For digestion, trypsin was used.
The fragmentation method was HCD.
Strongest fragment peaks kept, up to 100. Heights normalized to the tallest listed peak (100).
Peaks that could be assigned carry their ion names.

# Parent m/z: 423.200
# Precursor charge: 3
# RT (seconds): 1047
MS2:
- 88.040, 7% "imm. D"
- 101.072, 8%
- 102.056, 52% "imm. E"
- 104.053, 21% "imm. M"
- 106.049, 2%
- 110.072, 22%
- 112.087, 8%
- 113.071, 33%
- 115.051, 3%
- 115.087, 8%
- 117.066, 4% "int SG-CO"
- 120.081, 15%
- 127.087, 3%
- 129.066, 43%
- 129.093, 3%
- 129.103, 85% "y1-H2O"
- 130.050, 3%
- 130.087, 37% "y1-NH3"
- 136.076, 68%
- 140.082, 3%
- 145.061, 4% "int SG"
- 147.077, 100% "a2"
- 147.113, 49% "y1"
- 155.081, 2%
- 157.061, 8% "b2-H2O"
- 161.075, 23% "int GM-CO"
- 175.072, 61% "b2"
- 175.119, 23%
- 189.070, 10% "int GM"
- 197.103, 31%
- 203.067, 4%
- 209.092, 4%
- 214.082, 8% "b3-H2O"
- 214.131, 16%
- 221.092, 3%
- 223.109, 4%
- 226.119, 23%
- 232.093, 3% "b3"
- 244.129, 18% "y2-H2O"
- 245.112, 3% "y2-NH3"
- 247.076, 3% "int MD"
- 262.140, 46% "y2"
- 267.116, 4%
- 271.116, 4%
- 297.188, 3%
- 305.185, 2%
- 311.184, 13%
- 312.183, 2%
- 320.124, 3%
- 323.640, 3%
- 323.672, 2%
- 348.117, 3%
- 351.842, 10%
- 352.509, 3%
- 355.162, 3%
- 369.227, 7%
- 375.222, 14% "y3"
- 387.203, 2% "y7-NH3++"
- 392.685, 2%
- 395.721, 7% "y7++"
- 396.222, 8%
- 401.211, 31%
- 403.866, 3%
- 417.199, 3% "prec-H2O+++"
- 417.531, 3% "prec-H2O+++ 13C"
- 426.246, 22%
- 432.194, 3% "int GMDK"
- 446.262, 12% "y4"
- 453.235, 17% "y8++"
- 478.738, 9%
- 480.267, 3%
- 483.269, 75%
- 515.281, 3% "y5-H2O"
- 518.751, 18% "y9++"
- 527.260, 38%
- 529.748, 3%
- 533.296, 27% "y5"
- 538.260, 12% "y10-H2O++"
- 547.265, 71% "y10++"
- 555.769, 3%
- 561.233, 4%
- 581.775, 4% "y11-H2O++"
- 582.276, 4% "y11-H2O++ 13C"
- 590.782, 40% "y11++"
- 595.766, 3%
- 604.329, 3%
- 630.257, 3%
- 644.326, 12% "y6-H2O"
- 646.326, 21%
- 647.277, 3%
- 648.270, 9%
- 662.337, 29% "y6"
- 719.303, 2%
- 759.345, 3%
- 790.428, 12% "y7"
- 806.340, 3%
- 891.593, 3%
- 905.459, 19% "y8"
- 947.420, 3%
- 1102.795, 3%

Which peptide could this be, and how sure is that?
SSGMDKESALDK, firm

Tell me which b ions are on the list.
b2 and b3.

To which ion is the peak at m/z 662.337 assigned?
At m/z 662.337 the ion is y6, which denotes the last 6 residues (ESALDK), charge 1+.

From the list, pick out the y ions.
y1, y2, y3, y4, y5, y6, y7, y8, y9, y10 and y11.

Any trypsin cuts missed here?
Missed sites: 1, after K6.